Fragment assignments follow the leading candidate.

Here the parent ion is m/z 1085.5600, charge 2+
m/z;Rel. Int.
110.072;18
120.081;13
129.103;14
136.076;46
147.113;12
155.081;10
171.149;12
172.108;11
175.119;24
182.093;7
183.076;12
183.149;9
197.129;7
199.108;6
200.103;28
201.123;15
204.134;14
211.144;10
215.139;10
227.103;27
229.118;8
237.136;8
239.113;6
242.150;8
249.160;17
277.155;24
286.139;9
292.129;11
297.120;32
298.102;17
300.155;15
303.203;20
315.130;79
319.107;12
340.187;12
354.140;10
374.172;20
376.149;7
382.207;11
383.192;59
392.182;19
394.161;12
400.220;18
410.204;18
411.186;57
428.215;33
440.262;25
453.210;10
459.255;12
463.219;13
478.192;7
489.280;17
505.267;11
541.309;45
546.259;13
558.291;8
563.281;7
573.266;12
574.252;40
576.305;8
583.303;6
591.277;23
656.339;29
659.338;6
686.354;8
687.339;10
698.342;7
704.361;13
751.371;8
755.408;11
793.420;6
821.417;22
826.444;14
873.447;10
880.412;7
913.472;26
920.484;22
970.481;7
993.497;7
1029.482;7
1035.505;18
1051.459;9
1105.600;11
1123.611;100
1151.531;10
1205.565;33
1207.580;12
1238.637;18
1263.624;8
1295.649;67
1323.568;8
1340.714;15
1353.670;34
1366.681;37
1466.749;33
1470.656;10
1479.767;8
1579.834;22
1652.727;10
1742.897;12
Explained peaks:
mz,ion
110.072,immonium H
129.103,y(1)-H2O
136.076,immonium Y
147.113,y(1)
172.108,a(2)
182.093,b(2)-H2O
183.076,b(2)-NH3
183.149,internal PL-CO
200.103,b(2)
201.123,internal LS
204.134,y(2)
211.144,internal PL
229.118,internal DI
237.136,internal HV
239.113,internal TH
249.160,internal IY-CO
277.155,internal IY
286.139,internal AVD
297.120,b(3)-H2O
298.102,b(3)-NH3
300.155,internal ADI
303.203,y(3)
315.130,b(3)
354.140,internal DTH
392.182,internal DIY
400.220,a(4)
410.204,b(4)-H2O
411.186,b(4)-NH3
428.215,b(4)
440.262,y(4)
453.210,internal VDTH
463.219,internal ADIY
505.267,y(10)-NH3(2+)
541.309,y(5)
563.281,a(5)
573.266,b(5)-H2O
574.252,b(5)-NH3
591.277,b(5)
656.339,y(6)
686.354,b(6)-H2O
687.339,b(6)-NH3
704.361,b(6)
755.408,y(7)
826.444,y(8)
913.472,y(9)
1029.482,b(9)-H2O
1105.600,y(11)-H2O
1123.611,y(11)
1238.637,y(12)
1353.670,y(13)
1466.749,y(14)
1579.834,y(15)
1742.897,y(16)
Hits:
1) QADIYLLDDPLSAVDTHVGK (very strong, 99%)
Theoretical neutral mass: 2169.0954 Da; Matched intensity: 62%; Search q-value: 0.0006; Stretches of unproven order: Q1-A2, P10-L11

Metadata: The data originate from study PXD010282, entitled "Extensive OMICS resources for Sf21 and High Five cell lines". The study covers Spodoptera frugiperda and Trichoplusia ni. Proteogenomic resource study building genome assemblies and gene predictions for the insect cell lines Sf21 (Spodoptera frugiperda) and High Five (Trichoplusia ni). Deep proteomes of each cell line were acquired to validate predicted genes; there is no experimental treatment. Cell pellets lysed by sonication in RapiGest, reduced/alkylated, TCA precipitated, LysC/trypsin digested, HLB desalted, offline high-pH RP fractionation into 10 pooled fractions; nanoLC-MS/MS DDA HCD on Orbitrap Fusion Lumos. Experimental condition: strain: Sf21; material: cells; extract: tryptic peptides, high pH reversed-phase prefractionated; method: MaxQuant Andromeda peak list, HCD FTMS. Digestion was done with trypsin. Charge deconvolution was applied to those fragments whose charge was readable.